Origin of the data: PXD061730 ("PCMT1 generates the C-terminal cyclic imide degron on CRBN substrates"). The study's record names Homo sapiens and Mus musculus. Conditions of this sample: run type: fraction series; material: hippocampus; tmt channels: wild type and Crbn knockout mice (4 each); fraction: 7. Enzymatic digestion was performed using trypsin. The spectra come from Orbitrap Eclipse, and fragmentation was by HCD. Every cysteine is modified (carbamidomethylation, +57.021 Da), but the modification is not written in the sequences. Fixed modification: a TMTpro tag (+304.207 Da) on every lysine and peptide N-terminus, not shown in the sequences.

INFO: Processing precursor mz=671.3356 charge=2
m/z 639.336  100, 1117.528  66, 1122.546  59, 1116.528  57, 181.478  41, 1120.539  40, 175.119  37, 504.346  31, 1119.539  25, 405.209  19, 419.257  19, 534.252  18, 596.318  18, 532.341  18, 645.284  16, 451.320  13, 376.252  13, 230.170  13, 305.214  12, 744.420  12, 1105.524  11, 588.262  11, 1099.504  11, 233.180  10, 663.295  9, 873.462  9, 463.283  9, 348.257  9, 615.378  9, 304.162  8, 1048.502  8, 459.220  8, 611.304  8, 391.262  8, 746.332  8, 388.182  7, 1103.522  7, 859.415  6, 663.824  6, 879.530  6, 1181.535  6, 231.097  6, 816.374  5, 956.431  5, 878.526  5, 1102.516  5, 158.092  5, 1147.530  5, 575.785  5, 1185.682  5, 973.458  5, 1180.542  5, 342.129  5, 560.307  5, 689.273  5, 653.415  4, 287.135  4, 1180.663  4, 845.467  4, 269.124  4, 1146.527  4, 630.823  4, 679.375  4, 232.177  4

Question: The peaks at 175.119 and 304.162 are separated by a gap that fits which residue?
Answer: The difference is 129.043, which corresponds to glutamate (E), residue mass 129.043.

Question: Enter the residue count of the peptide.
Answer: 8 amino acid residues.

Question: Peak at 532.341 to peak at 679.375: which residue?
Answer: It works out to 147.034, which fits methionine (M) with oxidation (residue mass 147.035).

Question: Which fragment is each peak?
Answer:
m/z 175.119: y1 +R
m/z 304.162: y2 +E
m/z 405.209: y3 +T
m/z 534.252: y4 +E
m/z 663.295: y5 +E
m/z 419.257: b1 +N
m/z 532.341: b2 +I
m/z 679.375: b3 +M(ox)
m/z 158.092: y1-NH3
m/z 287.135: y2-NH3
m/z 388.182: y3-NH3
m/z 645.284: y5-H2O
m/z 746.332: y6-CH4SO
m/z 859.415: y7-CH4SO
m/z 615.378: b3-CH4SO
m/z 744.420: b4-CH4SO
m/z 873.462: b5-CH4SO
m/z 391.262: a1
m/z 504.346: a2
m/z 639.336: parent-CH4SO²⁺
m/z 305.214: intact tag

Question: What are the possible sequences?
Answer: NIM(ox)EETER
Assignment confidence: 0.99

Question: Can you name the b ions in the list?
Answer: b1, b2 and b3.

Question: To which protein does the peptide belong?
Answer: RING finger protein 214 (RNF214, Q8ND24, Homo sapiens), residues 340 to 347 (not unique: other genes encoding it, 1).

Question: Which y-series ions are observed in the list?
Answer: y1, y2, y3, y4 and y5.

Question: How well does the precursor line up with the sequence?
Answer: From the calculated m/z, 671.3356, an error of 0.0 ppm follows.